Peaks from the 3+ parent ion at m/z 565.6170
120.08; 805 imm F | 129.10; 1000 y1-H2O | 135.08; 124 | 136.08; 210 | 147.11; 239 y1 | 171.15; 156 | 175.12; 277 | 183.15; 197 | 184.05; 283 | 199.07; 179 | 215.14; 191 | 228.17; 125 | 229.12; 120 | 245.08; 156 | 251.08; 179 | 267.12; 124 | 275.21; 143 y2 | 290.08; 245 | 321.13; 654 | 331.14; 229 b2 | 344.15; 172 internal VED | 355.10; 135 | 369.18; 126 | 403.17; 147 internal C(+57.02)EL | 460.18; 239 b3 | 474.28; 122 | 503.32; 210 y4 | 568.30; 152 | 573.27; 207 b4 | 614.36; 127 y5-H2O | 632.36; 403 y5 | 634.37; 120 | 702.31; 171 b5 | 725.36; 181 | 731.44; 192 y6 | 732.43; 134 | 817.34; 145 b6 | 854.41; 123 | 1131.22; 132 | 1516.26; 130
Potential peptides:
1. (+57.02)-LC(+57.02)ELEDFVEDLKK | probable, 90%
Modifications: carbamidomethylation on the N-terminus and carbamidomethylation on C2
Formula: C74H119N17O26S
Intensity explained: 49%
Cleavages seen: 10 of 12
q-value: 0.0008
Observed mass: 1693.829 Da

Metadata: The sample under study is from Mus musculus. The sample: strain: C57BL/6; material: testis extract; genotype: Mael knockout; time: 3 months of age; treatment: anti-ORF1p immunoprecipitation; extract: 300 mM KCl wash; rnase treatment: none. Protease: trypsin. Instrument: Q Exactive; fragmentation: HCD.